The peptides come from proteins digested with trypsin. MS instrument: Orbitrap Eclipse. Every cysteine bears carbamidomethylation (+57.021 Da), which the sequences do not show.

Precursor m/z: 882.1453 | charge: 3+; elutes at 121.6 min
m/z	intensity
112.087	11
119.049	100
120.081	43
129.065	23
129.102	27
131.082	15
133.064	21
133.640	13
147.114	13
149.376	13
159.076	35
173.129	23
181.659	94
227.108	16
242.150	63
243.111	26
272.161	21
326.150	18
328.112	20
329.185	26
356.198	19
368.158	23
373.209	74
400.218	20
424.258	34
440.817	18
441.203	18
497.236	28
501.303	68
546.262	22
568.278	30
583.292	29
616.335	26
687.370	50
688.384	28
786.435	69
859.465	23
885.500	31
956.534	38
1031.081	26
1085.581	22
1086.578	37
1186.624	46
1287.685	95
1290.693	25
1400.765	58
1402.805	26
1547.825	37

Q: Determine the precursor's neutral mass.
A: The calculation (m/z − 1.00728) × 3 returns 2643.414 Da.

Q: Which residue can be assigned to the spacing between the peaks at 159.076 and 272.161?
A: Peak-to-peak difference 113.085; matches leucine or isoleucine (L/I), residue mass 113.084.

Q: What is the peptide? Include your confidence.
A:
1. SALQNAASIAGLFLTTEAVVADKPEK [0.99]

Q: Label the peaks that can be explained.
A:
147.114	y1
373.209	y3
501.303	y4
616.335	y5
687.370	y6
786.435	y7
885.500	y8
956.534	y9
1085.581	y10
1186.624	y11
1287.685	y12
1400.765	y13
1547.825	y14
859.465	y16 2+
159.076	b2
272.161	b3
400.218	b4
129.102	y1-H2O
242.150	y4-H2O 2+
497.236	b5-NH3
568.278	b6-NH3
131.082	a2
129.065	int(AG)
243.111	int(QN)
329.185	int(SIAG)
120.081	imm(F)

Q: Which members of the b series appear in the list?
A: b2, b3 and b4.

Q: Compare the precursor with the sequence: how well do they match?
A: That is an error of +0.8 ppm, since the calculated m/z is 882.1446.